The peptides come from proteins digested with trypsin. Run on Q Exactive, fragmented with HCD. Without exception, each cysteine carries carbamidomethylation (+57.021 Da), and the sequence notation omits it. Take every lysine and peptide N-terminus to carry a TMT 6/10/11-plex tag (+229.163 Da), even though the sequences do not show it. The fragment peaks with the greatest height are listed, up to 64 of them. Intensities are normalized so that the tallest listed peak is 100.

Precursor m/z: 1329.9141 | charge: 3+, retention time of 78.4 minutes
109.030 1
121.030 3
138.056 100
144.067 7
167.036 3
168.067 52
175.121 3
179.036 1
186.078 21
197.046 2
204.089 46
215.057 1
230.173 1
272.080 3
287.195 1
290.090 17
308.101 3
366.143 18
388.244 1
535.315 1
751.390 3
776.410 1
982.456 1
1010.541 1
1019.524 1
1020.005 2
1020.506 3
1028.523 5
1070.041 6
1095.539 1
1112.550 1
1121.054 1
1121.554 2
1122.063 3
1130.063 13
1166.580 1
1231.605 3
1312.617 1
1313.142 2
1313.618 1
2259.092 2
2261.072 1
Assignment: GTFTDCALANMTQQIR plus an N-glycan near 1931 Da; its composition is open, taking the precursor as the M+1 isotope peak, probability 90%
Precursor neutral mass: 3986.720 Da
Fragment assignments: 138.056 oxonium HexNAc fragment, 144.067 oxonium HexNAc fragment, 168.067 oxonium HexNAc-2H2O, 175.121 y1+, 186.078 oxonium HexNAc-H2O, 204.089 oxonium HexNAc, 230.173 cleaved tag, 287.195 b1+, 366.143 oxonium HexHexNAc, 388.244 b2+, 535.315 b3+, 751.390 b5+, 776.410 y6+, 982.456 b7+, 1028.523 Y0++, 1095.539 b8+, 1130.063 Y1++, 1166.580 b9+, 1231.605 Y2++, 1312.617 Y3++, 2259.092 Y1+